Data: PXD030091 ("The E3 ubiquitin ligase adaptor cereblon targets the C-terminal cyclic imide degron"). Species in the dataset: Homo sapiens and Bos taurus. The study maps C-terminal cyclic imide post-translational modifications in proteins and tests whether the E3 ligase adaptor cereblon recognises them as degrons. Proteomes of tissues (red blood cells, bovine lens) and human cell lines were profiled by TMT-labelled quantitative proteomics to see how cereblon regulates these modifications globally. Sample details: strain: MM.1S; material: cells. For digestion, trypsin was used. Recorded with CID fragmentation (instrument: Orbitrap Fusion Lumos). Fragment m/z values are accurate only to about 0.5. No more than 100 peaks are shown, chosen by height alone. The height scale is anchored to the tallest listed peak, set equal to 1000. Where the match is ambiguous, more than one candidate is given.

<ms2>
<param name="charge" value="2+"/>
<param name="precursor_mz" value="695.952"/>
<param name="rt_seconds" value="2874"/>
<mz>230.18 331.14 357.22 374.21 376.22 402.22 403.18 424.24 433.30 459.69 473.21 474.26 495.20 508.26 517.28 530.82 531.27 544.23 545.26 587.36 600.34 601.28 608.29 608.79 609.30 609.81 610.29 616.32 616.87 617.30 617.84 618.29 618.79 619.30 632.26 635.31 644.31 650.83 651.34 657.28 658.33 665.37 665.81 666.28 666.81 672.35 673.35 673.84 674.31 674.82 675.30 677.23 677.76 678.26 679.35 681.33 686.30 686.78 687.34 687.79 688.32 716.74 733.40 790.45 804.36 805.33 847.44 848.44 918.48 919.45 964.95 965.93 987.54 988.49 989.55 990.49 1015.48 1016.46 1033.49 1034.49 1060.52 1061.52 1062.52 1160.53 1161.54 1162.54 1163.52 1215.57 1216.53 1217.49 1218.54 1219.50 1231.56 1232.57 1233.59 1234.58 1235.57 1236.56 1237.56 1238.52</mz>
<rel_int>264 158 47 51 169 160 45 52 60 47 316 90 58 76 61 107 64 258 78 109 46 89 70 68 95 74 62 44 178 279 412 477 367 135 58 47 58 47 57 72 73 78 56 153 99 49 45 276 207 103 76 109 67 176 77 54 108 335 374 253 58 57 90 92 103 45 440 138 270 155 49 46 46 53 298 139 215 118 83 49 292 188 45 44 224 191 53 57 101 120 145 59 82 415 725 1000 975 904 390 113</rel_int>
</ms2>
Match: (+229.16)-TAAAGGK(+229.16)K(+229.16)
Assignment confidence: 0.99
Close rivals: -
Chemical formula: C53[13C]12H114N13[15N]3O16 | Monoisotopic mass: 1389.8912 Da | Bonds covered: 7 of 7 | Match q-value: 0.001 | From protein: Histone H1.10 (H1-10, Q92522) | Residues: 189-196 | Species: Homo sapiens | Precursor neutral mass: 1389.889 Da | Order not shown by the fragments: none
Fragment matches: 331.14 is b1; 374.21 is a2; 376.22 is y1; 402.22 is b2; 403.18 is b2 13C; 424.24 is y4++; 459.69 is y5++; 473.21 is b3; 474.26 is b3 13C; 495.20 is y6++; 530.82 is y7++; 544.23 is b4; 545.26 is b4 13C; 601.28 is b5; 658.33 is b6; 686.78 is precursor-H2O++; 733.40 is y2; 790.45 is y3; 847.44 is y4; 848.44 is y4 13C; 918.48 is y5; 919.45 is y5 13C; 987.54 is a7; 989.55 is y6; 990.49 is y6 13C; 1015.48 is b7; 1016.46 is b7 13C; 1060.52 is y7; 1061.52 is y7 13C